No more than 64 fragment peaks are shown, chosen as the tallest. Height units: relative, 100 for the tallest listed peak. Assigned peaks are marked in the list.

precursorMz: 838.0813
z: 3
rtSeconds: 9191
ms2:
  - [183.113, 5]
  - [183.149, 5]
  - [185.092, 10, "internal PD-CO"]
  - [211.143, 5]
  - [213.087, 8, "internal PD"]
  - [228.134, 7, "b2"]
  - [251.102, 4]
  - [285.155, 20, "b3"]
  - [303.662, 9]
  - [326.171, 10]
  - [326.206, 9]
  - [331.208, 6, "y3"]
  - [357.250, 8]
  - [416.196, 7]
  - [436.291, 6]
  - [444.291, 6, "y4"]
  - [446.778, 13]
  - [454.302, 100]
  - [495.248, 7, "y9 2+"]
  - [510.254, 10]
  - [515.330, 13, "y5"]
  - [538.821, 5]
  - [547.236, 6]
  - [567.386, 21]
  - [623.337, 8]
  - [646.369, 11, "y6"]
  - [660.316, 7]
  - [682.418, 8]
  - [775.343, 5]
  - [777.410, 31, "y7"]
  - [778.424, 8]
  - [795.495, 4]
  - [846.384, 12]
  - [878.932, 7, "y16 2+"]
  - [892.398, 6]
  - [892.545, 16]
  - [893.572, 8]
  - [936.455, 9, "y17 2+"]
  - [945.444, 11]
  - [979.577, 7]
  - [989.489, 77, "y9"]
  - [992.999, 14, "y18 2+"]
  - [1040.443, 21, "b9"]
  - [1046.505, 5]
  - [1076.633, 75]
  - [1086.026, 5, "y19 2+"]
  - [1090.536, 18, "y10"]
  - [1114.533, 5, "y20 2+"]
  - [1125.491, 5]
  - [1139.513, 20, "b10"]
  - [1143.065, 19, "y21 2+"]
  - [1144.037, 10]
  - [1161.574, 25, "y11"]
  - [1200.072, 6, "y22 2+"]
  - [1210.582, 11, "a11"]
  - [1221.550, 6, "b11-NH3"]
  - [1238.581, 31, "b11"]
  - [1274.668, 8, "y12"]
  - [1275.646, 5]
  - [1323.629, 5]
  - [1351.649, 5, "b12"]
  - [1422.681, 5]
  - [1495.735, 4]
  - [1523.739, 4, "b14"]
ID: INGGWLDFDVVIATPDMMAIVGR with a sodium ion in place of a proton (+21.982 Da); the site is not settled, fairly high, 90%
From protein: Large ribosomal subunit protein uL1 (rplA, Q8DSY0)

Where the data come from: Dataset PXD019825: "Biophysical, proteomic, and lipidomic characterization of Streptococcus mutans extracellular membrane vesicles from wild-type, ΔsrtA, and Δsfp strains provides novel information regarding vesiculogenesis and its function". The origin of the sample is Streptococcus mutans serotype C. Sample details: material: cytoplasmic membrane; medium: Terleckyj defined medium; genotype: wild type. Digestion protease: trypsin. Acquisition instrument: Q Exactive HF.